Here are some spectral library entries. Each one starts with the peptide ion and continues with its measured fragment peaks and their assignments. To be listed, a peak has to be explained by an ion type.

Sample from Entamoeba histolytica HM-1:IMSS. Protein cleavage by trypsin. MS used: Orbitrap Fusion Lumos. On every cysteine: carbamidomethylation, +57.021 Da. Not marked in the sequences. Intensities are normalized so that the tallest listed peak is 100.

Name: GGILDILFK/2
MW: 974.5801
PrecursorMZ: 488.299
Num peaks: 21
115.050 12 b2
120.081 14 imm. F
129.102 16 y1-H2O
130.086 8 y1-NH3
147.113 27 y1
199.180 12 internal-IL-CO
200.139 10 a3
201.123 11 internal-LD-CO
227.176 9 internal-IL
228.134 34 b3
229.118 23 internal-LD
261.159 5 internal-LF
276.171 6 y2-H2O
294.181 54 y2
341.217 4 b4
342.202 51 internal-ILD
407.265 28 y3
455.286 11 internal-ILDI
520.349 30 y4
635.375 56 y5
748.459 100 y6
Confidence in the match: 0.99

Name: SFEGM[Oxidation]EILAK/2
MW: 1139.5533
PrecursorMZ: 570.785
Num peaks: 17
120.081 50 imm. F
129.102 32 y1-H2O
130.086 14 y1-NH3
147.113 25 y1
201.123 95 y2-NH3
207.113 100 a2
215.139 7 internal-EI-CO
218.150 11 y2
235.108 19 b2
243.134 8 internal-EI
249.123 27 internal-FE-CO
277.118 43 internal-FE
331.234 11 y3
713.419 12 y7-CH4SO
777.417 17 y7
842.460 17 y8-CH4SO
906.458 20 y8
Confidence in the match: 0.99